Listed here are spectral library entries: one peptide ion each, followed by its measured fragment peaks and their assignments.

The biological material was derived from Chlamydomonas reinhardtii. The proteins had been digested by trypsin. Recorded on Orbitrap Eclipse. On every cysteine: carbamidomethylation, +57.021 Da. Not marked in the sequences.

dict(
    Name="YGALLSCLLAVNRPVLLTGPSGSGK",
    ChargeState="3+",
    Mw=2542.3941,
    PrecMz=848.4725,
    mass=np.array([181.50, 181.51, 188.03, 199.42, 211.67, 214.12, 218.21, 221.09, 223.04, 229.85, 242.15, 292.13, 307.15, 311.76, 327.47, 334.96, 338.44, 360.19, 366.06, 377.22, 383.66, 405.21, 422.81, 490.30, 514.29, 518.30, 532.27, 587.32, 690.34, 691.89, 741.43, 741.93, 776.87, 776.94, 777.45, 778.39, 778.64, 786.29, 801.81, 806.41, 806.61, 806.81, 807.21, 814.45, 833.49, 842.79, 890.03, 945.56, 958.98, 970.04, 1005.05, 1008.01, 1013.56, 1014.06, 1037.51, 1062.10, 1070.10, 1070.60, 1112.63, 1126.64, 1127.15, 1162.66, 1191.68, 1795.53]),
    I=np.array([6, 51, 4, 4, 4, 5, 4, 20, 4, 4, 5, 58, 4, 4, 4, 5, 4, 7, 4, 21, 5, 24, 4, 13, 5, 22, 9, 6, 11, 8, 7, 7, 5, 17, 33, 7, 15, 5, 5, 9, 17, 8, 6, 6, 20, 8, 9, 5, 14, 23, 5, 9, 65, 100, 13, 5, 32, 75, 12, 8, 21, 7, 9, 5]),
    ann=["", "", "", "", "", "internal VN", "", "b(2)", "", "", "internal GAL", "b(3)", "", "", "", "", "", "", "", "a(4)", "", "b(4)", "", "a(5)", "", "b(5)", "y(6)", "b(6)-H2O", "y(8)", "y(14)++", "y(15)++", "y(15)++ M+1", "", "y(16)++", "", "", "", "", "", "", "", "", "", "b(15)++", "y(17)++", "precursor-NH3+++", "y(18)++", "", "", "y(19)++", "y(20)-NH3++", "", "y(20)++", "y(20)++ M+1", "", "", "y(21)++", "y(21)++ M+1", "y(12)", "y(22)++", "y(22)++ M+1", "", "", ""]
)
Estimated probability: 99%

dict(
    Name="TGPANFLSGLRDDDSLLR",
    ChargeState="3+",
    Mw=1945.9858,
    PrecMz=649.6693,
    mass=np.array([150.99, 152.62, 159.08, 161.34, 161.85, 165.22, 169.10, 172.82, 175.12, 181.51, 181.52, 185.32, 191.80, 201.23, 205.76, 217.06, 242.15, 256.13, 271.11, 282.64, 283.14, 301.06, 327.17, 339.23, 424.18, 487.66, 488.32, 543.26, 575.77, 580.81, 583.36, 591.32, 591.64, 596.98, 597.31, 603.35, 616.32, 619.55, 623.82, 624.32, 644.00, 644.33, 680.36, 680.87, 753.90, 754.40, 802.91, 804.89, 810.92, 811.42, 846.44, 846.94, 852.42, 852.93, 894.96, 895.47, 923.98, 1542.48, 1701.00, 1862.07]),
    I=np.array([3, 3, 5, 3, 3, 3, 6, 3, 9, 9, 26, 3, 3, 3, 3, 3, 5, 6, 4, 4, 7, 4, 6, 3, 4, 4, 12, 6, 4, 4, 4, 4, 7, 11, 100, 5, 13, 4, 10, 25, 10, 13, 16, 33, 4, 23, 5, 5, 7, 56, 5, 65, 4, 6, 5, 26, 7, 4, 4, 5]),
    ann=["", "", "b(2)", "", "", "", "", "", "y(1)", "", "", "", "", "", "", "", "", "b(3)", "", "", "", "", "b(4)", "", "b(5)-NH3", "", "y(4)", "", "", "", "", "", "", "y(16)+++", "", "y(5)", "", "", "y(11)++", "", "precursor-NH3+++", "precursor-NH3+++ M+1", "y(12)++", "", "y(13)++", "", "", "", "y(14)++", "", "y(15)++", "", "", "", "y(16)++", "", "", "", "", ""]
)
Estimated probability: 99%

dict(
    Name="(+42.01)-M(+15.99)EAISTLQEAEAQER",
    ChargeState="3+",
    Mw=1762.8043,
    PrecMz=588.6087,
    mass=np.array([157.39, 162.06, 170.14, 181.52, 190.05, 192.55, 194.10, 202.41, 204.10, 213.81, 237.75, 257.47, 258.69, 263.94, 319.10, 390.13, 396.56, 432.22, 471.27, 471.72, 503.22, 505.10, 538.49, 632.30, 676.74, 686.50, 687.21, 713.99, 832.38, 833.38, 960.44, 1073.52, 1300.14, 1413.84, 1446.90]),
    I=np.array([10, 11, 12, 100, 49, 10, 10, 11, 9, 10, 11, 14, 11, 10, 14, 20, 11, 15, 10, 19, 19, 11, 13, 36, 14, 11, 13, 12, 18, 19, 18, 16, 15, 13, 12]),
    ann=["", "a(1)", "", "", "b(1)", "", "", "", "", "", "", "", "", "", "b(2)", "b(3)", "", "y(3)", "", "y(8)-H2O++", "b(4)", "", "", "y(5)", "", "", "", "", "y(7)", "y(7) M+1", "y(8)", "y(9)", "", "", ""]
)
Estimated probability: 99%